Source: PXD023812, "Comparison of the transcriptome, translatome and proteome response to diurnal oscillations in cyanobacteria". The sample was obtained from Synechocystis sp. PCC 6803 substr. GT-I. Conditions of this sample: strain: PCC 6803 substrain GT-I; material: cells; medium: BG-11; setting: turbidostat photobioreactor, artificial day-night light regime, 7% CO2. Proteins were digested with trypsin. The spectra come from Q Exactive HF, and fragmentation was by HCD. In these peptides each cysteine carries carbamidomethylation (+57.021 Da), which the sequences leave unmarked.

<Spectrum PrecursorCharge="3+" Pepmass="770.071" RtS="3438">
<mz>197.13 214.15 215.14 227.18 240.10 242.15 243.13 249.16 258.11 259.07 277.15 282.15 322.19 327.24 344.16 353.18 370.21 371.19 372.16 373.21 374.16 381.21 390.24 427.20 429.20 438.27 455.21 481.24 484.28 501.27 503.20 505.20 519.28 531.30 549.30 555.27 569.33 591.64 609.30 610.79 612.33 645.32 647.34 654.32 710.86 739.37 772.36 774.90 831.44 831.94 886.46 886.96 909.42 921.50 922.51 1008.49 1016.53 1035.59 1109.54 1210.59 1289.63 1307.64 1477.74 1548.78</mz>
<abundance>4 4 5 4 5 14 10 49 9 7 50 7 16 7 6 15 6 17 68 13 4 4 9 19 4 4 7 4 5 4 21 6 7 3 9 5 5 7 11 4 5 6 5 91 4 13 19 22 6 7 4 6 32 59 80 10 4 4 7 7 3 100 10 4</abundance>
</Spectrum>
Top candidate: YLLEQLAGIPTTVHYASEFR (confident, 99%)
Theoretical neutral mass: 2307.1899 Da; Bond coverage: 15 of 19; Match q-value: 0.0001; Protein: Glutamine--fructose-6-phosphate aminotransferase [isomerizing] (glmS, P72720); Protein's organism: Synechocystis sp.; Neutral mass: 2307.191 Da
Fragment ions: 322.19 (y2+ +FR), 609.30 (y5+ +ASE), 772.36 (y6+ +Y), 909.42 (y7+ +H), 455.21 (y7++), 1008.49 (y8+ +V), 1109.54 (y9+ +T), 555.27 (y9++), 1210.59 (y10+ +T), 1307.64 (y11+ +P), 654.32 (y11++), 710.86 (y12++ +I), 1477.74 (y13+ +G), 739.37 (y13++), 1548.78 (y14+ +A), 774.90 (y14++), 831.44 (y15++ +L), 1016.53 (y18++ +LEQ), 277.15 (b2+ +YL), 390.24 (b3+ +L), 519.28 (b4+ +E), 647.34 (b5+ +Q), 1289.63 (y11-H2O+), 645.32 (y11-H2O++), 886.46 (y16-H2O++), 886.96 (y16-NH3++), 501.27 (b4-H2O+), 249.16 (a2+), 214.15 (internal-QL-CO), 215.14 (internal-LE-CO), 227.18 (internal-LL), 240.10 (internal-EQ-H2O), 242.15 (internal-QL), 243.13 (internal-LE), 258.11 (internal-EQ), 353.18 (internal-LEQ-H2O), 370.21 (internal-QLAG), 371.19 (internal-LEQ), 484.28 (internal-LLEQ), 831.94 (y15++ 13C)